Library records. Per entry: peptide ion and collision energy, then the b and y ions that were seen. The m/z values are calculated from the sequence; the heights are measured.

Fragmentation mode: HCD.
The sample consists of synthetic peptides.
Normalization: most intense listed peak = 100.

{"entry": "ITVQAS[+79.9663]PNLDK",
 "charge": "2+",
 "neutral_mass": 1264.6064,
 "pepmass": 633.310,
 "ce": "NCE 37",
 "data": [[586.320, 100, "y5"], [215.139, 65, "b2"], [262.140, 26, "y2"], [147.113, 22, "y1"], [375.224, 21, "y3"], [824.355, 13, "y7"], [489.267, 9, "y4"], [753.318, 9, "y6"], [1051.482, 6, "y9"]]}

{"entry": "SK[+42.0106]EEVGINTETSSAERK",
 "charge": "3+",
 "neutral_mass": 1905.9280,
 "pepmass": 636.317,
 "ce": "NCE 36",
 "data": [[778.405, 100, "y7"], [258.145, 80, "b2"], [1122.539, 64, "y10"], [677.358, 54, "y6"], [907.448, 47, "y8"], [1008.496, 44, "y9"], [387.187, 38, "b3"], [590.326, 32, "y5"], [1292.644, 24, "y12"], [646.826, 23, "y12 2+"], [516.230, 18, "b4"], [303.214, 16, "y2"], [561.773, 16, "y10 2+"], [503.294, 15, "y4"], [696.360, 14, "y13 2+"], [672.320, 12, "b6"], [825.402, 9, "y15 2+"], [432.257, 7, "y3"], [504.751, 7, "y9 2+"], [615.298, 7, "b5"], [760.881, 7, "y14 2+"], [785.404, 7, "b7"], [147.113, 6, "y1"], [618.315, 6, "y11 2+"], [454.228, 5, "y8 2+"], [1235.623, 5, "y11"], [1391.713, 4, "y13"], [295.666, 3, "y5 2+"], [389.706, 3, "y7 2+"], [500.751, 2, "b9 2+"], [1000.495, 2, "b9"], [339.182, 1, "y6 2+"]]}

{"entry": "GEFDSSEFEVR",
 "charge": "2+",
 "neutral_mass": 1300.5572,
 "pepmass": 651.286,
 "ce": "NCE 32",
 "data": [[853.405, 100, "y7"], [968.432, 82, "y8"], [766.373, 50, "y6"], [187.071, 47, "b2"], [1115.500, 42, "y9"], [550.298, 34, "y4"], [679.341, 29, "y5"], [274.187, 26, "y2"], [175.119, 18, "y1"], [403.230, 11, "y3"], [334.140, 7, "b3"], [449.167, 3, "b4"], [558.254, 2, "y9 2+"]]}